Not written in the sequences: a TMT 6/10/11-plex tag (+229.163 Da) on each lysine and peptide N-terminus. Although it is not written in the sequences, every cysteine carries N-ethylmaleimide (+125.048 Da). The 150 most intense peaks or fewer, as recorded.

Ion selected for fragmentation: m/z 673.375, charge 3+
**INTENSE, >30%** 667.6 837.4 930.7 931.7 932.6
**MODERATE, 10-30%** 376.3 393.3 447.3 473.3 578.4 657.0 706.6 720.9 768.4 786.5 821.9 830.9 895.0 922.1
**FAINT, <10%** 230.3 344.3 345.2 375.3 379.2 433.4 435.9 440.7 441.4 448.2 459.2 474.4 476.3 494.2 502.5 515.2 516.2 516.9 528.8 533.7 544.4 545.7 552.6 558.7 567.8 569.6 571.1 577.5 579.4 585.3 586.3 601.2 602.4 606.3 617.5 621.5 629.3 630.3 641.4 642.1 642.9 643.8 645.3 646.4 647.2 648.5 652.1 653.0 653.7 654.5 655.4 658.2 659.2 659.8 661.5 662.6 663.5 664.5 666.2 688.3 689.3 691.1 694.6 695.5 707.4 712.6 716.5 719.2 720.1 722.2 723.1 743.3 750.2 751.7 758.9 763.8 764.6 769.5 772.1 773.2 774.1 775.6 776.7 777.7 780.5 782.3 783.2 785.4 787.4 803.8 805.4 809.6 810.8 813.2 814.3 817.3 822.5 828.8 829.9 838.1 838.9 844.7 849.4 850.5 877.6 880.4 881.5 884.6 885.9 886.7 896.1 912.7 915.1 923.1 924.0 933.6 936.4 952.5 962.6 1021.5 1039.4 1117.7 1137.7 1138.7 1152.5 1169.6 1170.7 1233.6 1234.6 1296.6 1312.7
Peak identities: {"376.3": "y1 +K", "447.3": "y2 +A", "578.4": "y3 +M", "706.6": "y4 +Q", "849.4": "y5 +E(me)", "962.6": "y6 +L", "1233.6": "y9 +PSS", "780.5": "y12++ +GIR", "837.4": "y13++ +N", "345.2": "b1 +D", "459.2": "b2 +N", "629.3": "b4 +GI", "785.4": "b5 +R", "393.3": "b5++", "1169.6": "b9", "1312.7": "b10 +E(me)", "657.0": "b10++", "720.9": "b11++ +Q", "786.5": "b12++ +M", "821.9": "b13++ +A", "768.4": "b5-NH3", "667.6": "prec-H2O+++", "448.2": "y2 13C", "579.4": "y3 13C", "630.3": "b4 13C", "707.4": "y4 13C", "769.5": "b5-NH3 13C", "850.5": "y5 13C", "1170.7": "b9 13C", "1234.6": "y9 13C"}
Putative peptide: DNGIRPSSLE(me)QMAK
Conf.: probable, 90%
Share of listed intensity explained: 35%
Precursor neutral mass: 2017.103 Da
Residues the ladder does not order: G3-I4, P6-S8

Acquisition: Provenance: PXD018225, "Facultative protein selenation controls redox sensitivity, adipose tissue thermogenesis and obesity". The sample originates from Mus musculus. The peptides result from digestion with trypsin. Peptides were fragmented with CID and the spectra were recorded on LTQ Orbitrap Velos. Low-resolution MS/MS; allow 0.5 m/z on fragment masses.